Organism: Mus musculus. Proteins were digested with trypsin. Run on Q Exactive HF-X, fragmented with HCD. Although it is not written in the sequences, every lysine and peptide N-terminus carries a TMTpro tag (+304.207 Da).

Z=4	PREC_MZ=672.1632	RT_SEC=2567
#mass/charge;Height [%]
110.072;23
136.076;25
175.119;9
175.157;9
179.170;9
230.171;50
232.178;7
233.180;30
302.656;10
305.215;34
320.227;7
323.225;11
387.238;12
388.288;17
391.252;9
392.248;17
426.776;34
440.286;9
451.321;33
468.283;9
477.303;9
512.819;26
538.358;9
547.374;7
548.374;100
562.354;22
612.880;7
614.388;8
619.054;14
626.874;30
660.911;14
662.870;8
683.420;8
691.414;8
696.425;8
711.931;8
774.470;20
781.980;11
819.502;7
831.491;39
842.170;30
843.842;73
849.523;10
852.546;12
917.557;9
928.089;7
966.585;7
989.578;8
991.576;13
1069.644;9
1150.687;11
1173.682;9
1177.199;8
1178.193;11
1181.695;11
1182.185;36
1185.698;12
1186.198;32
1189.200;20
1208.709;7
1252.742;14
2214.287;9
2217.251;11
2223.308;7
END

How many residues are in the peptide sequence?
Residue count: 14.

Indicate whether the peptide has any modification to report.
No.

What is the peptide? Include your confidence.
KDTAVELGKGPEPK (0.99)

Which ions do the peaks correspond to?
305.215: whole tag; 426.776: b2 2+; 451.321: y1; 477.303: b3 2+; 512.819: b4 2+; 548.374: y2; 562.354: b5 2+; 619.054: b9 3+; 626.874: b6 2+; 660.911: y7 2+; 683.420: b7 2+; 711.931: b8 2+; 774.470: y4; 781.980: y9 2+; 831.491: y5; 852.546: b2; 917.557: y12 2+; 928.089: b9 2+; 1069.644: b12 2+; 1252.742: b6

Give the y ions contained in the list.
y1, y2, y4, y5, y7, y9 and y12.

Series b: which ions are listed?
b2, b3, b4, b5, b6, b7, b8, b9 and b12.

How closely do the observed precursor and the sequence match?
The calculated m/z comes out at 672.1627, for an error of +0.7 ppm.